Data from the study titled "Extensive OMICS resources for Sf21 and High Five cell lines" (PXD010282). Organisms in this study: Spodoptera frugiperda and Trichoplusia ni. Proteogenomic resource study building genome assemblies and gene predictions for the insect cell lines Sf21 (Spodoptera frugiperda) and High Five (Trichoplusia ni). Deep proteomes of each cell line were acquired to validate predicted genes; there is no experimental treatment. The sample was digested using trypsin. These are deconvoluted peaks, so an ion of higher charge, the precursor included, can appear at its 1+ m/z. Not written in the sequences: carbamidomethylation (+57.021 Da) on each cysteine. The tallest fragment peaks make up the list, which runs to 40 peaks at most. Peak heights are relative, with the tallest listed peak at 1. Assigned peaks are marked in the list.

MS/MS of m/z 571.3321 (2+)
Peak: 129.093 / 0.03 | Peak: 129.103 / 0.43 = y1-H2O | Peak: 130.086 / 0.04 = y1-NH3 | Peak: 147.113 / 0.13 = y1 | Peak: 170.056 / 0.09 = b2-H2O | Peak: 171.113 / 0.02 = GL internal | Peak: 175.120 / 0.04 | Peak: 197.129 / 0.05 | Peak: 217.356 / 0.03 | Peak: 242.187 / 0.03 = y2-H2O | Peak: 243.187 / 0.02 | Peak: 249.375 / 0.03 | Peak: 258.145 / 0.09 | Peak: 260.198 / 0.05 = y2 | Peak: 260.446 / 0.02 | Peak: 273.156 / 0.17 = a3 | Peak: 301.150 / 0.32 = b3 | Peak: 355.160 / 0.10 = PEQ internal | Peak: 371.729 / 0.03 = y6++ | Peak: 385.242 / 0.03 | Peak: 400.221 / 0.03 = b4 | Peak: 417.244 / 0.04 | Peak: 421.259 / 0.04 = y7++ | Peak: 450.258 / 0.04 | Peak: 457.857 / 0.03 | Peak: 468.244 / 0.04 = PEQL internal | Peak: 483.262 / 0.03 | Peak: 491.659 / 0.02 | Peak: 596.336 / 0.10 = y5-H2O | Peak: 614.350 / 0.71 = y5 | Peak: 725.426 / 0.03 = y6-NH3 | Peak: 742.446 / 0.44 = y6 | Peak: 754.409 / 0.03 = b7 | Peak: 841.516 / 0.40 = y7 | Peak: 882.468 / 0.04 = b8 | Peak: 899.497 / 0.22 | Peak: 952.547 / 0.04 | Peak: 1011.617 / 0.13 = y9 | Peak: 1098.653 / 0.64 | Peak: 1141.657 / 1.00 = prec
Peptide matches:
- (+43.01)-SGLVKPEQLK: 90%
Modifications: carbamylation on the N-terminus
Formula: C50H88N14O16
Calculated monoisotopic mass: 1140.6503 Da
Bond coverage: 7 of 9
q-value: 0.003
Protein's organism: Spodoptera frugiperda
Precursor neutral mass: 1140.650 Da
Stretches of unproven order: G2-L3, P6-E7